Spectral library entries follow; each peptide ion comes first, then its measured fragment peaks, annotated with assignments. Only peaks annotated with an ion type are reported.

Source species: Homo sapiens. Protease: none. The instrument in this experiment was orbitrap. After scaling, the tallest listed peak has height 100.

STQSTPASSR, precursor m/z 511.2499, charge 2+
-----
74.061 (9) immonium T,
84.045 (8) immonium Q-NH3,
101.072 (30) immonium Q,
161.093 (13) a2+,
171.077 (17) b2-H2O+,
175.120 (6) y1+,
188.103 (4) internal-QS-CO,
189.087 (11) b2+,
198.088 (4) internal-QS-H2O,
216.098 (4) internal-QS,
299.135 (13) b3-H2O+,
317.148 (4) b3+,
349.187 (3) y3+,
420.222 (4) y4+,
500.251 (4) y5-NH3+,
517.275 (100) y5+,
600.312 (3) y6-H2O+,
618.322 (21) y6+,
687.343 (4) y7-H2O+,
705.354 (60) y7+,
815.402 (32) y8-H2O+,
816.387 (9) y8-NH3+,
833.412 (24) y8+
-----
Assignment confidence: firm